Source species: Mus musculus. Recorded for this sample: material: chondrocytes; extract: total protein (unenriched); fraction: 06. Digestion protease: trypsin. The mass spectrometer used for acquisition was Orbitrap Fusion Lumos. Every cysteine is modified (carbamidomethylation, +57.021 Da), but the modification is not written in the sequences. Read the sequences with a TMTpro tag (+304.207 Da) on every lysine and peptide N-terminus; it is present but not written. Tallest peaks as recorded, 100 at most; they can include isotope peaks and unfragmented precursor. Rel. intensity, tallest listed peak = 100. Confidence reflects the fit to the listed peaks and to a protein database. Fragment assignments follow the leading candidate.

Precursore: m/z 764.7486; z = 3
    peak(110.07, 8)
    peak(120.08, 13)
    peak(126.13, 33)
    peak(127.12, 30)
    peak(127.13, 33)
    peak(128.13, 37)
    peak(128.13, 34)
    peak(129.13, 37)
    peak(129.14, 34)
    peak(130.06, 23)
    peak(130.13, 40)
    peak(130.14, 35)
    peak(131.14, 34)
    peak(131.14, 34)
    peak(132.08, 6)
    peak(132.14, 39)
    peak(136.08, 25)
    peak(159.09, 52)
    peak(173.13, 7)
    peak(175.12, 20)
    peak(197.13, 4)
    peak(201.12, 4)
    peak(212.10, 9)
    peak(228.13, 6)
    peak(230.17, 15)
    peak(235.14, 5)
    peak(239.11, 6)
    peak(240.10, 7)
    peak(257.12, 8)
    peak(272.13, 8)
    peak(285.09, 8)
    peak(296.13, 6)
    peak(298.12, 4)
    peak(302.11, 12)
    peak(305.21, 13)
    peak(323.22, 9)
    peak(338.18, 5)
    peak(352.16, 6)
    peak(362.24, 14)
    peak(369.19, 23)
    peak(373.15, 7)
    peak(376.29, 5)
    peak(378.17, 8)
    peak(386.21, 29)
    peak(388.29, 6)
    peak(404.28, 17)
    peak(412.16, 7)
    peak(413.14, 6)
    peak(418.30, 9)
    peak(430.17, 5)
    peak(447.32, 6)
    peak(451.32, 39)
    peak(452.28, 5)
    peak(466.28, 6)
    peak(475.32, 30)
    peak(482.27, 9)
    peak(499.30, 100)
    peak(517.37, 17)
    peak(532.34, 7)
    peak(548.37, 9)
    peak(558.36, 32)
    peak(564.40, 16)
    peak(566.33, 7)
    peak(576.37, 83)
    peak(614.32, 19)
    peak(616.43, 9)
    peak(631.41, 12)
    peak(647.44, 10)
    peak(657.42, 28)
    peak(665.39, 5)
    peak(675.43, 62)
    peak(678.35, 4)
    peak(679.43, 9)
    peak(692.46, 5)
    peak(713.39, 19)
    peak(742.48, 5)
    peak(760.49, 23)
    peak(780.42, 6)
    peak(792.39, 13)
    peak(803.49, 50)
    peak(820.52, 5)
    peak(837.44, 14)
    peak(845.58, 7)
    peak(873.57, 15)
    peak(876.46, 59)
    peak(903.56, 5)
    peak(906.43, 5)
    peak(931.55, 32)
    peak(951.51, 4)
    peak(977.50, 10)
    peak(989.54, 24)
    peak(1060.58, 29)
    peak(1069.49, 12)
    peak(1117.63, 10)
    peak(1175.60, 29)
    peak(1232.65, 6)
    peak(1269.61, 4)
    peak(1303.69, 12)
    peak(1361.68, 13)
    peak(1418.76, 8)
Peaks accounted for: y1 +R at 175.12 | y3 +PN at 386.21 | y4 +L at 499.30 | y5 +D at 614.32 | y6 +V at 713.39 | y7 +Y at 876.46 | y8 +I at 989.54 | y9 +A at 1060.58 | y10 +D at 1175.60 | y11 +W at 1361.68 | b1 +G at 362.24 | b2 +L at 475.32 | b3 +T at 576.37 | b4 +V at 675.43 | b5 +Q at 803.49 | b6 +Q at 931.55 | b7 +W at 1117.63 | b8 +D at 1232.65 | b9 +A at 1303.69 | y2-NH3 at 272.13 | y3-NH3 at 369.19 | y4-NH3 at 482.27 | b3-H2O at 558.36 | b4-H2O at 657.42 | a2 at 447.32 | a3 at 548.37 | a4 at 647.44 | a6 at 903.56 | int. TV-CO at 173.13 | int. TV at 201.12 | int. PN at 212.10 | int. VQ at 228.13 | int. QQ at 257.12 | int. WD at 302.11 | int. WDA at 373.15 | int. YVD at 378.17 | int. QWD at 430.17 | imm Y at 136.08 | imm W at 159.09 | whole tag at 305.21 | reporter ion at 126.13 | reporter ion at 127.12 | reporter ion at 127.13 | reporter ion at 128.13 | reporter ion at 128.13 | reporter ion at 129.13 | reporter ion at 129.14 | reporter ion at 130.13 | reporter ion at 130.14 | reporter ion at 131.14 | reporter ion at 131.14 | reporter ion at 132.14
Plausible peptides:
#1 GLTVQQWDAIYVDLPNR | near certain
Mods: only the fixed ones; Bonds covered: 15 of 16; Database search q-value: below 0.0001; From protein: Phosphoacetylglucosamine mutase (Pgm3, Q9CYR6); Location: 434-450
Likely interfering peptide: VLVSGLPPSGSWQDLK (3+, m/z 764.45): y1 at 451.32 | b2 at 517.37 | y2 at 564.40 | b3 at 616.43 | y3 at 679.43 | b5 at 760.49 | b6 at 873.57 | y10 at 1418.76